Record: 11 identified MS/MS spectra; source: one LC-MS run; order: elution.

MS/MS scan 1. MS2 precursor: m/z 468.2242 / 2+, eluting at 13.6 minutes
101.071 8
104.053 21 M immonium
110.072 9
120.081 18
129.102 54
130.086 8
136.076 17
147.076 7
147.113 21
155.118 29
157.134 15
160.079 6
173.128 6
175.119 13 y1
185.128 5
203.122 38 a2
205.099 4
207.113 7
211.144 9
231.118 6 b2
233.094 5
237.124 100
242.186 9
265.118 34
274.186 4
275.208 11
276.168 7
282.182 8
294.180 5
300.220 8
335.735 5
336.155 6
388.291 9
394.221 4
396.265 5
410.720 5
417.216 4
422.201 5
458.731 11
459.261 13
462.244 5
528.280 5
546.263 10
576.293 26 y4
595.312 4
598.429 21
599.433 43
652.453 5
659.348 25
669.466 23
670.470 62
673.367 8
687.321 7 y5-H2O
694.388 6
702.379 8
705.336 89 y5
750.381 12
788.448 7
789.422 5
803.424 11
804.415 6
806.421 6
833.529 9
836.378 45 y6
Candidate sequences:
1. VMENC[+71.0371]LR (confidence 90%)
Apparently also in the isolation window: TYAPIIKK (2+), giving y1 147.113, b2 265.118, y2 275.208, b3 336.155, y3 388.291, y5 598.429, y6 669.466

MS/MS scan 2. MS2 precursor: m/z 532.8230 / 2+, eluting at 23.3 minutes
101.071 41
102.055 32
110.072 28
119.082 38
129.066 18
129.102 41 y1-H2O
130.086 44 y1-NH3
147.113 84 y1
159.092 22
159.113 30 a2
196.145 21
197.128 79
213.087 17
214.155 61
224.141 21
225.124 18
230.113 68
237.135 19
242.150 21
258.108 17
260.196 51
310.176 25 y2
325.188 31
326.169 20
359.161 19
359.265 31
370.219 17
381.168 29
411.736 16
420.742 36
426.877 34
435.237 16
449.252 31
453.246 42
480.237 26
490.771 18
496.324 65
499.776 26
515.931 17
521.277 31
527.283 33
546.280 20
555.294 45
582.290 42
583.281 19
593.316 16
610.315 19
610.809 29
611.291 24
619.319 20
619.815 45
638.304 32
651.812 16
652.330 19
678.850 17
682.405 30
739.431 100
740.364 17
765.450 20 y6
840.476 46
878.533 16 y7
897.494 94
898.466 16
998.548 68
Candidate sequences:
1. SVLVKLDYK (confidence 90%)
Apparently also in the isolation window: QLTQETGTGWHVIK (3+), giving b2 242.150, y2 260.196, y3 359.265, y4 496.324, y5 682.405, y7 840.476, y8 897.494, y9 998.548

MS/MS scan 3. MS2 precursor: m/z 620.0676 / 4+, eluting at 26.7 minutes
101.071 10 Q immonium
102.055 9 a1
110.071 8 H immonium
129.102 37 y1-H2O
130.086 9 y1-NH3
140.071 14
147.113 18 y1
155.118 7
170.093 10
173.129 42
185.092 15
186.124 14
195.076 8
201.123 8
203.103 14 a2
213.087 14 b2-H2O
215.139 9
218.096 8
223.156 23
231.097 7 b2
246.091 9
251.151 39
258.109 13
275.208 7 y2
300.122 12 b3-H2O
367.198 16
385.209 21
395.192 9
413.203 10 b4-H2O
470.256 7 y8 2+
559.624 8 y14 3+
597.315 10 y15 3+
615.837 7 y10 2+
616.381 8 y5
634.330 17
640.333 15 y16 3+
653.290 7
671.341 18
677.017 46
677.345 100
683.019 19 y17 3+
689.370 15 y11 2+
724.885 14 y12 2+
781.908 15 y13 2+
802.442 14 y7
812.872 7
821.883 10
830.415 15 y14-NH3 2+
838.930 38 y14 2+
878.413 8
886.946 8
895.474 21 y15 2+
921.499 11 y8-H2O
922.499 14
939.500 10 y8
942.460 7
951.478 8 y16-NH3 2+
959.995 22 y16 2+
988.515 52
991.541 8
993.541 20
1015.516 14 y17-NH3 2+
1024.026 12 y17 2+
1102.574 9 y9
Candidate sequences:
1. ETSIQEINNAFKYHADNNLKK (confidence 99%)

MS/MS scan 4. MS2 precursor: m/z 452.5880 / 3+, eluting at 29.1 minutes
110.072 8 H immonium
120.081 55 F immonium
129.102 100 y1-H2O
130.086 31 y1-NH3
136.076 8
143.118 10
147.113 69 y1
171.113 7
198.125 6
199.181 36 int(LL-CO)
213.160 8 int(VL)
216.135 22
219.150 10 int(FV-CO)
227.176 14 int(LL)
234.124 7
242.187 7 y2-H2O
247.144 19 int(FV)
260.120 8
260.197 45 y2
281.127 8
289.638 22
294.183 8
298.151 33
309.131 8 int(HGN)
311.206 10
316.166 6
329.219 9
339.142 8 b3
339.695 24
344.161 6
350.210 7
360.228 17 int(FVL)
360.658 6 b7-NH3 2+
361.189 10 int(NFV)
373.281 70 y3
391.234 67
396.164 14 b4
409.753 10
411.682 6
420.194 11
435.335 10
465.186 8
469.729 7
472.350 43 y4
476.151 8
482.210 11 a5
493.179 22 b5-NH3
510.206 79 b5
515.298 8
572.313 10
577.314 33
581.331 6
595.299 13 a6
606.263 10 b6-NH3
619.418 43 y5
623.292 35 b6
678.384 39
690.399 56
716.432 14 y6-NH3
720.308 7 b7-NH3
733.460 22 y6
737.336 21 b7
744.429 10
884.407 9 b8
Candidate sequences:
1. NSHGNINFVLLK (confidence 99%)
Apparently also in the isolation window: SKLWPFK (2+), giving b2 216.135, y2 294.183, b3 329.219, y3 391.234, b4 515.298, y4 577.314, y5 690.399

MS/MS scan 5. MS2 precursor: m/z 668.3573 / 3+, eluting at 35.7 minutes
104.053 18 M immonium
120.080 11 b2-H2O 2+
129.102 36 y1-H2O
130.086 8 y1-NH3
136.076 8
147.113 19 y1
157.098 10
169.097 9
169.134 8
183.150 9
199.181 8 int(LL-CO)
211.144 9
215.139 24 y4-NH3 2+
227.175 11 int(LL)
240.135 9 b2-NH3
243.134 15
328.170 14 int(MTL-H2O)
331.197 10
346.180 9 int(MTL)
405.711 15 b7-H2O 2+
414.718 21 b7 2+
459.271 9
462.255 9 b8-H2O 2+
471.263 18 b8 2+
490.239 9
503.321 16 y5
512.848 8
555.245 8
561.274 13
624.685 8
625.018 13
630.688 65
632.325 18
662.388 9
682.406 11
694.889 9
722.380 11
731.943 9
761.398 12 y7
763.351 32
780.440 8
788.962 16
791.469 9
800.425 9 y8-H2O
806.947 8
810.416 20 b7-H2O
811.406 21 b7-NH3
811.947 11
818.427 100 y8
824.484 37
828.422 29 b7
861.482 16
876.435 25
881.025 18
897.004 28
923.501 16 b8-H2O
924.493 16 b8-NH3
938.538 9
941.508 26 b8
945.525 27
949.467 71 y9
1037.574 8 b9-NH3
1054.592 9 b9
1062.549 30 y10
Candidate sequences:
1. QKEPMTLLLMGEEGTVVK (confidence 90%)

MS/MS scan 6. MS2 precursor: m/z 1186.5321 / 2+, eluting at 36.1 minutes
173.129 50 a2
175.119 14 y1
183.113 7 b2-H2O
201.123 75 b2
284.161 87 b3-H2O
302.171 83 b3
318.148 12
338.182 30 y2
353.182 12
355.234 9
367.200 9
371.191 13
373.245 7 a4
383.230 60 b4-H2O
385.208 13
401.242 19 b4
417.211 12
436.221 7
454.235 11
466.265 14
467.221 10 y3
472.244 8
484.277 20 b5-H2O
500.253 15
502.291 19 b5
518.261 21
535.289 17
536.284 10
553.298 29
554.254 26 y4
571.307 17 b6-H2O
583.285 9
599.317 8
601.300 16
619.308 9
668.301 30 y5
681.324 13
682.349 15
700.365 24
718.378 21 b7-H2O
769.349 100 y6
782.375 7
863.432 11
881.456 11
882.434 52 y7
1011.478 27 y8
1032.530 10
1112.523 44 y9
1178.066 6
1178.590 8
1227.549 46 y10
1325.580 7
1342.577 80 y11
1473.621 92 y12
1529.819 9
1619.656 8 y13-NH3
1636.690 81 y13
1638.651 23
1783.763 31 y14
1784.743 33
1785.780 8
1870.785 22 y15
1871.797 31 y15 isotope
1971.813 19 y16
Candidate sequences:
1. TVTVTSFYMDDTEITNSEYR (confidence 99%)

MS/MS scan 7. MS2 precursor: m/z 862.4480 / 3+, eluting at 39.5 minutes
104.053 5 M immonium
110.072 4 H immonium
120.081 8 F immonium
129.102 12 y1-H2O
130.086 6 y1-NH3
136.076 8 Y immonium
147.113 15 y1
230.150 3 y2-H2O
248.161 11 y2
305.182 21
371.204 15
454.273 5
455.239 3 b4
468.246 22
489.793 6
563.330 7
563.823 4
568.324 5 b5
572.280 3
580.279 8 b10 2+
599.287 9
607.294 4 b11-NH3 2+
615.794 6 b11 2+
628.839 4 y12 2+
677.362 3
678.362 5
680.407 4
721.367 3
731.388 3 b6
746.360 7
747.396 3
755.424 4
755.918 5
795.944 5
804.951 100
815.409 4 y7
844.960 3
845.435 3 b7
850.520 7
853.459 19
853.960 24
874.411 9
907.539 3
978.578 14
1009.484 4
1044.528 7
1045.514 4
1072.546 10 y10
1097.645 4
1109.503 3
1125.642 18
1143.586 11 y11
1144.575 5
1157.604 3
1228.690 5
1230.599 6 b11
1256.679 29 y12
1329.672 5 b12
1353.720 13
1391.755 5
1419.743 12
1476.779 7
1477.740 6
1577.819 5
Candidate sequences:
1. GFLHLYNGQEAVLAGSLHAMDLTK (confidence 99%)
Apparently also in the isolation window: DVRPVLGIGAFMYGTK (2+), giving y3 305.182, b3 371.204, y4 468.246, y5 599.287, b6 680.407, y6 746.360, b8 850.520, y8 874.411, b9 907.539, b10 978.578, b11 1125.642, y11 1157.604, y13 1353.720, b13 1419.743, b15 1577.819

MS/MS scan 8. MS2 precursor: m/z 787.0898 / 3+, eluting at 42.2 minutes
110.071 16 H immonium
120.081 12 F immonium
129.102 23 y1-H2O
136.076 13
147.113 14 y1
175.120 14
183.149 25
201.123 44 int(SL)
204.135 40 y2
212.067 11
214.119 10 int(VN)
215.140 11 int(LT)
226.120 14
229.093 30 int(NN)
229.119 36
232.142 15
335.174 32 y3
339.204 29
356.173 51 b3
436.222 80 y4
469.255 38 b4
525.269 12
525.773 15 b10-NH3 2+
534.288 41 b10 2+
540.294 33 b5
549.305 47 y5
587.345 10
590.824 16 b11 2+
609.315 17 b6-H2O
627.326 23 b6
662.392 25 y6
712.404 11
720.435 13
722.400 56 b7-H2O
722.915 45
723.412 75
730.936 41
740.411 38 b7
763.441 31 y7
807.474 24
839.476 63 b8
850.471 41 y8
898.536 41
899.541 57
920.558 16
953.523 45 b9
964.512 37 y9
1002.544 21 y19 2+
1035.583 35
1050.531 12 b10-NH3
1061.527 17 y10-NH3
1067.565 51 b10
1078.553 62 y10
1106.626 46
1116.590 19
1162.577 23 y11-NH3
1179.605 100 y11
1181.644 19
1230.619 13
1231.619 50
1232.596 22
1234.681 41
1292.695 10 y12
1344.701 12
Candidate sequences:
1. AFHLASLVNNLTNNSTIITMGK (confidence 99%)
Apparently also in the isolation window: GAPIQADLSATFLLR (2+), giving y1 175.120, b3 226.120, b4 339.204, y7 807.474, y8 920.558, y9 1035.583, y10 1106.626, y11 1234.681

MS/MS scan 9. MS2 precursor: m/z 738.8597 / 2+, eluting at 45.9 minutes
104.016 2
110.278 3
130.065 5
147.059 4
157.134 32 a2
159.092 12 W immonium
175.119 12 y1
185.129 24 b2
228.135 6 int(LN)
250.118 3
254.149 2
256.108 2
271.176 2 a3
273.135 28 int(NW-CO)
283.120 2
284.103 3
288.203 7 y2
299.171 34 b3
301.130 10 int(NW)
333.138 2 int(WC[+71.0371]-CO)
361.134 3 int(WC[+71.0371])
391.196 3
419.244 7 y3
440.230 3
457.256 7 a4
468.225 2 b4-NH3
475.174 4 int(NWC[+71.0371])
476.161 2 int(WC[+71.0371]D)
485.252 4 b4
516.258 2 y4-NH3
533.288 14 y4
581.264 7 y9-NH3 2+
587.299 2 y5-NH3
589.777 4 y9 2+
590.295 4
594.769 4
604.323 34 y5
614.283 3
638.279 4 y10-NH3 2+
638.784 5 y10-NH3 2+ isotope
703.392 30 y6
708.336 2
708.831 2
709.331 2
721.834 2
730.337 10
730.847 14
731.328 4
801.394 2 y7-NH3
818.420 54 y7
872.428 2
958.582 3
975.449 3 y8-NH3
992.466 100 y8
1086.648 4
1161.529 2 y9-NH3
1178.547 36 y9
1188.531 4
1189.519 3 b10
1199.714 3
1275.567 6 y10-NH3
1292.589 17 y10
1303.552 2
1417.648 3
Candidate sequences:
1. ALNWC[+71.0371]DVANMLR (confidence 90%)

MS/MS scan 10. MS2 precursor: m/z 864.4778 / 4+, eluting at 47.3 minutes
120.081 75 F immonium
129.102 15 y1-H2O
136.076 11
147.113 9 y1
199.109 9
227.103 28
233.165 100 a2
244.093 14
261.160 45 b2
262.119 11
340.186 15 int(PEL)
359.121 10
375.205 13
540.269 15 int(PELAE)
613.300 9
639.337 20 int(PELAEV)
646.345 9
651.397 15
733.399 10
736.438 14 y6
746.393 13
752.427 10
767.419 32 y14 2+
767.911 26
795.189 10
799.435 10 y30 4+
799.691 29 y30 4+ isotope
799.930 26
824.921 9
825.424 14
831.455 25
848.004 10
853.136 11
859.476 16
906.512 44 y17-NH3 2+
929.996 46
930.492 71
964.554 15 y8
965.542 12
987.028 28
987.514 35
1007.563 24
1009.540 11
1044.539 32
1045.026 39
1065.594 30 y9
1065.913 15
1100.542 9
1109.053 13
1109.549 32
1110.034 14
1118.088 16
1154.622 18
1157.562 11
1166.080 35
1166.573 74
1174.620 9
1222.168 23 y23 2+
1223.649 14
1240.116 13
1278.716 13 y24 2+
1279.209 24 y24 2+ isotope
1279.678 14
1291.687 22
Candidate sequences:
1. IFPELAEVIGGC[+71.0371]GIRVPVPNGSLTDITFNVKK (confidence 90%)
Apparently also in the isolation window: LFNEDNPIDEIHFTPGTPFFLK (3+), giving b3 375.205, y9 1007.563, y10 1154.622, y11 1291.687

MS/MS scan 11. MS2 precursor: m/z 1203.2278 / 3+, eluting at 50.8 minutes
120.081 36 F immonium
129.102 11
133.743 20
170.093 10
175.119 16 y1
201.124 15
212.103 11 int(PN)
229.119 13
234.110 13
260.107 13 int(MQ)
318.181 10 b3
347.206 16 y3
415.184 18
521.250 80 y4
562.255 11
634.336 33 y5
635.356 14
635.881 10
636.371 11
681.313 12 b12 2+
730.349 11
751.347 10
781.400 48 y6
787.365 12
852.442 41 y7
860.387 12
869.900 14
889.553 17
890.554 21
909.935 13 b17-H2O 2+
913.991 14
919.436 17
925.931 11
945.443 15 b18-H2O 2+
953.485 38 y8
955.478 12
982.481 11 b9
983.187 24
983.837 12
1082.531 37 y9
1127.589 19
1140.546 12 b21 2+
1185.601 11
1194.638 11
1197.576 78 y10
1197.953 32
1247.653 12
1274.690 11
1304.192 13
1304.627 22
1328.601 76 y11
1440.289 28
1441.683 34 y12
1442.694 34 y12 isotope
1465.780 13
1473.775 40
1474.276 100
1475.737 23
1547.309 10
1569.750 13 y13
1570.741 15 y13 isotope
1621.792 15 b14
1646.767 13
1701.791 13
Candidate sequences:
1. AVFPNTTNHYDTLFGGTAMQLMDETAFIC[+71.0371]ATR (confidence 90%)

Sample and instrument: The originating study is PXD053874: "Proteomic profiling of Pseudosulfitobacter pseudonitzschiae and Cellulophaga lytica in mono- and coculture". Species listed for the study: Cellulophaga lytica and Pseudosulfitobacter pseudonitzschiae. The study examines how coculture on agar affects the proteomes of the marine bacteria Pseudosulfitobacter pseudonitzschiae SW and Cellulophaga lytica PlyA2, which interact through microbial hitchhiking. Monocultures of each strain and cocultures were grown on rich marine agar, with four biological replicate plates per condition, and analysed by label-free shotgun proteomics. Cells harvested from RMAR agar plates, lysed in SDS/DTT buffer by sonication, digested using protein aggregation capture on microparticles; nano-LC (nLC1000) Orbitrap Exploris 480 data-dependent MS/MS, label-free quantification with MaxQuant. Experimental condition: material: cells from agar colonies; medium: RMAR agar (1.2% agar). Protein digestion was performed with trypsin. Recorded with HCD fragmentation (instrument: Orbitrap Exploris 480).